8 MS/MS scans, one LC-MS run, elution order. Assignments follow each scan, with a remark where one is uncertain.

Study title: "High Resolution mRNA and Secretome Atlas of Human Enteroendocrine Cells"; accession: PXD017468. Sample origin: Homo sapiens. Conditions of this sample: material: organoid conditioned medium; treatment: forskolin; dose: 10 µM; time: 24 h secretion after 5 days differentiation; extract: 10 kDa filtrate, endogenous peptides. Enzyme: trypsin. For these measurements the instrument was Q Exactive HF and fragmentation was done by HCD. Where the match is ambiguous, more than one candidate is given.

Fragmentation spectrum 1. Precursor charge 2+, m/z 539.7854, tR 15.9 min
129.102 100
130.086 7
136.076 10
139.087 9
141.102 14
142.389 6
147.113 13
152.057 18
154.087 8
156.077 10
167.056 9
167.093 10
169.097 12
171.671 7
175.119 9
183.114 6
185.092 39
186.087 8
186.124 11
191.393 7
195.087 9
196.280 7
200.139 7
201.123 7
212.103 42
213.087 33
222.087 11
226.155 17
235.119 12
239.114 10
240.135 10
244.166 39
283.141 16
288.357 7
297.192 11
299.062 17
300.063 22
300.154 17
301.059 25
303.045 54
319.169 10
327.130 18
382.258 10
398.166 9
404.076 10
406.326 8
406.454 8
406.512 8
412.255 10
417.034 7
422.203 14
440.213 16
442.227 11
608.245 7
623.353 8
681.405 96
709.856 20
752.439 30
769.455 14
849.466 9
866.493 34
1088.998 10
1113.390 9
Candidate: DPNAPKRPPS
Est. probability: 55%
Runners-up: other 45%
Precursor neutral mass: 1077.556 Da
Peak annotations: a2 = 185.092, b2 = 213.087, internal PNA = 283.141, internal APK = 297.192, y3 = 300.154, b3 = 327.130, internal PKR = 382.258, b4 = 398.166, y6 = 681.405, y7 = 752.439

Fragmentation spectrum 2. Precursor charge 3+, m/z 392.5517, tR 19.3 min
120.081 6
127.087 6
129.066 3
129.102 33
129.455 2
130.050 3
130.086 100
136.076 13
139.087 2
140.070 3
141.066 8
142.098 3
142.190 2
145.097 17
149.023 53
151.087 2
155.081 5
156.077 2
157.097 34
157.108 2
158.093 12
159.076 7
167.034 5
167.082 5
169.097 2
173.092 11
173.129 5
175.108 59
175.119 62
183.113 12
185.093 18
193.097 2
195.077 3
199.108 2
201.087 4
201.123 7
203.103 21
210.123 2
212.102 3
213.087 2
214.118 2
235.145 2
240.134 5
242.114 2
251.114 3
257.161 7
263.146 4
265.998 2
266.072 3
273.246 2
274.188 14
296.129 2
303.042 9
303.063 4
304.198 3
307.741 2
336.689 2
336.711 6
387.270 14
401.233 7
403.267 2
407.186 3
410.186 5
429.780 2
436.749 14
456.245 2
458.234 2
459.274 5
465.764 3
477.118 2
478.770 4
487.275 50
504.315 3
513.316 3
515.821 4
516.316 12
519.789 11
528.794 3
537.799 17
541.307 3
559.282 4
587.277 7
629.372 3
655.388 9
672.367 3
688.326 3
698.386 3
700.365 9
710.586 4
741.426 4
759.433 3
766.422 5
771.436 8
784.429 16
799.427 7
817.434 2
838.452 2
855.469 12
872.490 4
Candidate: TTTAEREIVR
Est. probability: 99%
Runners-up: none close
Precursor error: +2.3 ppm; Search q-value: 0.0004; Precursor neutral mass: 1174.633 Da; Stretches of unproven order: none
Peak annotations: internal TA-CO = 145.097, internal TA-H2O = 155.081, y1-H2O = 157.108, y1-NH3 = 158.093, internal TA = 173.092, a2 = 175.108, y1 = 175.119, b2-H2O = 185.093, internal AE = 201.087, b2 = 203.103, y2-NH3 = 257.161, y2 = 274.188, y5^2+ = 336.711, y3 = 387.270, y6^2+ = 401.233, y7^2+ = 436.749, internal TAER = 458.234, y8^2+ = 487.275, y4 = 516.316, y9-H2O^2+ = 528.794, y9^2+ = 537.799, y5-NH3 = 655.388, y6-NH3 = 784.429, y7-NH3 = 855.469, y7 = 872.490

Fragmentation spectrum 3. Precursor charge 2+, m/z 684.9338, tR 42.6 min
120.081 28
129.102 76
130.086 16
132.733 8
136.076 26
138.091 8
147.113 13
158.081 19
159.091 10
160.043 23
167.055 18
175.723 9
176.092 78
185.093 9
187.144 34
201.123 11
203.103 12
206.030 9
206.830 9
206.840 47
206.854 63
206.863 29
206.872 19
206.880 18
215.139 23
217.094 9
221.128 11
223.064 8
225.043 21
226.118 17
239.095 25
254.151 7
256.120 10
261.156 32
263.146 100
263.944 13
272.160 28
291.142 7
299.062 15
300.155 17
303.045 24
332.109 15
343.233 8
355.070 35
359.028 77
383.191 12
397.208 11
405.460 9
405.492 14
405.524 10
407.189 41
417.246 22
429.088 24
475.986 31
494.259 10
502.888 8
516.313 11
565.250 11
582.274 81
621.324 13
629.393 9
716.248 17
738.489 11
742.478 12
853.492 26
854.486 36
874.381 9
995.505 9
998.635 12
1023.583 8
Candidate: TLGVKQLIVGVNK
Est. probability: 90%
Runners-up: none close
Precursor error: +2.2 ppm; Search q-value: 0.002; Precursor neutral mass: 1367.853 Da; Stretches of unproven order: T1-L2, K5-Q6, G10-V11
Peak annotations: y1-H2O = 129.102, y1-NH3 = 130.086, y1 = 147.113, a2 = 187.144, b2 = 215.139, b3-H2O = 254.151, y2 = 261.156, b3 = 272.160, y4 = 417.246, y5 = 516.313, y6 = 629.393, y7 = 742.478, y9 = 998.635

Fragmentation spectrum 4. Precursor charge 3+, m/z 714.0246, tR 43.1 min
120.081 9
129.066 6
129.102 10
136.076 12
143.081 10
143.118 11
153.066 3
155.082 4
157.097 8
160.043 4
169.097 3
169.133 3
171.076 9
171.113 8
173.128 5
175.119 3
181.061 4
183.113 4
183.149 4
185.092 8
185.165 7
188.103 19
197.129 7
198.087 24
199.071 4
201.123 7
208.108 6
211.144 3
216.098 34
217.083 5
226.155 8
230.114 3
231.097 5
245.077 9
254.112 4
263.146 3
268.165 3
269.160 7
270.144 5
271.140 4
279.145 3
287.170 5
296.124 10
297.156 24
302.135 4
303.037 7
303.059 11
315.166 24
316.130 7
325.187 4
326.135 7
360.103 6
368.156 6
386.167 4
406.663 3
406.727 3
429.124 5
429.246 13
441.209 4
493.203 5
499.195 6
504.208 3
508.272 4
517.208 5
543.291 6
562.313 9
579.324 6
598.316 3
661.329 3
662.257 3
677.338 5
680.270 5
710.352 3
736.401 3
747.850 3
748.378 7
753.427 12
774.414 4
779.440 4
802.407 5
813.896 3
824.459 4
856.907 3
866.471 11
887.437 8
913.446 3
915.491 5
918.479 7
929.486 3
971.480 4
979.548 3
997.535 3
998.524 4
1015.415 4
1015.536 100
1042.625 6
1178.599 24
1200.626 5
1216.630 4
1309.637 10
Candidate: NTVLSGGTTMYPGIADRMQK
Est. probability: 99%
Runners-up: none close
Precursor error: +3.1 ppm; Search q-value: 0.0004; Precursor neutral mass: 2139.052 Da; Stretches of unproven order: N1-T2, S5-T9, G13-I14, R17-K20
Peak annotations: y1-H2O = 129.102, imm Y = 136.076, internal GI-CO = 143.118, internal PG = 155.082, internal GI = 171.113, internal TV-CO = 173.128, internal TV-H2O = 183.113, a2 = 188.103, b2-H2O = 198.087, b2-NH3 = 199.071, internal TV = 201.123, b2 = 216.098, internal PGI = 268.165, a3 = 287.170, b3-H2O = 297.156, b3 = 315.166, y9^2+ = 508.272, y4 = 562.313, y5 = 677.338, y6 = 748.378, y16^2+ = 856.907, y17^2+ = 913.446, y8 = 918.479, y9 = 1015.536, y10 = 1178.599, y11 = 1309.637

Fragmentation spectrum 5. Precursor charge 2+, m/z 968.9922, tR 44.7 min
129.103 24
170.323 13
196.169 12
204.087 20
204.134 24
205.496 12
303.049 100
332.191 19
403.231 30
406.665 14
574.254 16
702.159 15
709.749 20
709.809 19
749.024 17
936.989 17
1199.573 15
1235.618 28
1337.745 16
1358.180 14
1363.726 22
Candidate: M[Oxidation]PSEIKGLEFSEGLAQGK
Est. probability: 90%
Runners-up: none close
Precursor error: +4.5 ppm; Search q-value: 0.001; Precursor neutral mass: 1935.970 Da; Stretches of unproven order: M1-I5, K6-L14, G17-K18
Peak annotations: y1-H2O = 129.103, y2 = 204.134, y3 = 332.191, y4 = 403.231, b5 = 574.254, parent-CH4SO^2+ = 936.989, y13 = 1363.726

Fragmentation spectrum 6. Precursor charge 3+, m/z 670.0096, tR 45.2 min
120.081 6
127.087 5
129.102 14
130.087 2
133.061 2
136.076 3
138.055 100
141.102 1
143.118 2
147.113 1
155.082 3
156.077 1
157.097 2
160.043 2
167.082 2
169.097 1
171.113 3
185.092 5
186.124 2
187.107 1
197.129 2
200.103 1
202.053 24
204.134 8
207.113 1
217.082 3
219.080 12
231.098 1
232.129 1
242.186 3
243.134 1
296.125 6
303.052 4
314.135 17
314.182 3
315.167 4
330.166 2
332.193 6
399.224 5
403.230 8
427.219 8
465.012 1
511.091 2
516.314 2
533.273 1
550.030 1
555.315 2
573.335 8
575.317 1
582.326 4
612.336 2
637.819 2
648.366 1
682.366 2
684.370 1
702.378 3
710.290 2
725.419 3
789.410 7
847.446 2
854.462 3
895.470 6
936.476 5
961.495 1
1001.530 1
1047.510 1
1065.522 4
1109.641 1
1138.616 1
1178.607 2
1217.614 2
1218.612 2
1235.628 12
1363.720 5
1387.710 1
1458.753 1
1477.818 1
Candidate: AM[Oxidation]PSEIKGLEFSEGLAQGK
Est. probability: 99%
Runners-up: none close
Precursor error: +4.3 ppm; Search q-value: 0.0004; Precursor neutral mass: 2007.007 Da; Stretches of unproven order: A1-M2, P3-I6
Peak annotations: imm F = 120.081, y1-H2O = 129.102, y1-NH3 = 130.087, y1 = 147.113, b2-CH4SO = 155.082, y2-H2O = 186.124, y2-NH3 = 187.107, y2 = 204.134, b2 = 219.080, internal PSE-H2O = 296.125, internal PSE = 314.135, y3-H2O = 314.182, y3-NH3 = 315.167, internal SEI = 330.166, y3 = 332.193, y4 = 403.230, internal PSEI = 427.219, y5 = 516.314, internal PSEIK = 555.315, y6 = 573.335, internal PSEIKG = 612.336, y13^2+ = 682.366, y7-H2O = 684.370, y7 = 702.378, y8 = 789.410, y17^2+ = 895.470, y9 = 936.476, y10-H2O = 1047.510, y10 = 1065.522, y11 = 1178.607, y12-H2O = 1217.614, y12-H2O isotope = 1218.612, y12 = 1235.628, y13 = 1363.720

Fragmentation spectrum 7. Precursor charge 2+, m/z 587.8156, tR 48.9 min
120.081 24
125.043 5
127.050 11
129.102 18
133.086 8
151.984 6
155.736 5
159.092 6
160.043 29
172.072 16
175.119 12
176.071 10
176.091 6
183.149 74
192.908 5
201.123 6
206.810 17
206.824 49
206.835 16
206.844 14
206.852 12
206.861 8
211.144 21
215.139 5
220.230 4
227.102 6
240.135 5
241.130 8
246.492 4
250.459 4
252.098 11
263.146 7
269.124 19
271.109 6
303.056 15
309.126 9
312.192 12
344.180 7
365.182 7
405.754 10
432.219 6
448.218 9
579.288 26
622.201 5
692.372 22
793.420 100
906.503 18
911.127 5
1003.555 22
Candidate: GNPITIFQER
Est. probability: 99%
Runners-up: none close
Precursor error: +2.1 ppm; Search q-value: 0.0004; Precursor neutral mass: 1173.617 Da; Stretches of unproven order: G1-N2, Q8-E9
Peak annotations: imm F = 120.081, b2 = 172.072, y1 = 175.119, internal PI-CO = 183.149, internal PI = 211.144, internal IT = 215.139, a3 = 241.130, b3-NH3 = 252.098, b3 = 269.124, internal PIT = 312.192, b4-NH3 = 365.182, y3 = 432.219, y4 = 579.288, y5 = 692.372, y6 = 793.420, y7 = 906.503, y8 = 1003.555

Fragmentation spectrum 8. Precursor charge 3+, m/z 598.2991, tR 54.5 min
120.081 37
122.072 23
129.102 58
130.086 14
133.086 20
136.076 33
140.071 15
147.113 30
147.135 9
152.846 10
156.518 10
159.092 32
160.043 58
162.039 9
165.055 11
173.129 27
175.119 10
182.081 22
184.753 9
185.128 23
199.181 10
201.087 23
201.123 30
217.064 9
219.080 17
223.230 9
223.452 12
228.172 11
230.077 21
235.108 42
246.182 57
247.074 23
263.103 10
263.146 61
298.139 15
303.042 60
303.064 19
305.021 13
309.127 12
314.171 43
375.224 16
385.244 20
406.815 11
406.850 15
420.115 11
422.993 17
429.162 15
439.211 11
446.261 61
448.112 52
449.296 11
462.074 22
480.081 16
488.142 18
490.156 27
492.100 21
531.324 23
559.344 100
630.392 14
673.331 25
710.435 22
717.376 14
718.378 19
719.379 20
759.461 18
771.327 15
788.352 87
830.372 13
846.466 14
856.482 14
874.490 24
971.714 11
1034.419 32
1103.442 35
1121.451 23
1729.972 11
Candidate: DNSRSLDMDSIIAEVK
Est. probability: 99%
Runners-up: none close
Precursor error: +4.6 ppm; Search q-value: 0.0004; Precursor neutral mass: 1791.875 Da; Stretches of unproven order: D1-N2, S3-L6
Peak annotations: y1-H2O = 129.102, y1-NH3 = 130.086, y1 = 147.113, y2-H2O = 228.172, b2 = 230.077, y2 = 246.182, internal IAE = 314.171, y3 = 375.224, internal SIIA = 385.244, y4 = 446.261, y5 = 559.344, b6 = 673.331, y7 = 759.461, b7-NH3 = 771.327, b7 = 788.352, y8-H2O = 856.482, y8 = 874.490, b9 = 1034.419, b10-H2O = 1103.442, b10 = 1121.451